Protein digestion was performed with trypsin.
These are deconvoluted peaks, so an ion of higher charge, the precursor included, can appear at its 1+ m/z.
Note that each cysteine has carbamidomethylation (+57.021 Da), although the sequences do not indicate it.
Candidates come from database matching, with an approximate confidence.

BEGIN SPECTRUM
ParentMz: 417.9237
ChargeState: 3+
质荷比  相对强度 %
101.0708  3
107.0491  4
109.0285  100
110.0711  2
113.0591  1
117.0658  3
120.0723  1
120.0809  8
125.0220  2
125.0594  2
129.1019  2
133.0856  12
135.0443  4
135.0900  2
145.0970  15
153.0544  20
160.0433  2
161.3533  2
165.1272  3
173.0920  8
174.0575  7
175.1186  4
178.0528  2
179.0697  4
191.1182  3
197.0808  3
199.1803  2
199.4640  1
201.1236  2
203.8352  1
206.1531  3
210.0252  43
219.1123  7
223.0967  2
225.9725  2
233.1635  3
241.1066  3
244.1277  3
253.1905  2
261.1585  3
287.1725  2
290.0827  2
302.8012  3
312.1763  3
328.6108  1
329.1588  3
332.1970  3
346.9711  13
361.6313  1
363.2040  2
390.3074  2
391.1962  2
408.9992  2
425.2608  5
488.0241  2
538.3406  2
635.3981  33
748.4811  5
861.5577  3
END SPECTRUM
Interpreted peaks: 635.3981: y5, 145.0970: a2, 120.0809: imm(F), 173.0920: b2, 748.4811: y6, 425.2608: y3, 175.1186: y1, 861.5577: y7, 244.1277: b3, 332.1970: internal AFL, 261.1585: y4-17^2, 312.1763: y2, 538.3406: y4, 391.1962: b4, 363.2040: a4, 110.0711: imm(H)
Rank 1: TAAFLLPLLHR
ID confidence: 99%
Other candidates: -
Modifications: none; Chemical formula: C60H98N16O13; Theoretical neutral mass: 1250.7499 Da; Error: -0.5 ppm; Explained intensity: 26%; Bonds covered: 9 of 10; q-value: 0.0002; Measured neutral mass: 1250.749 Da; Order taken from the database: T1-A2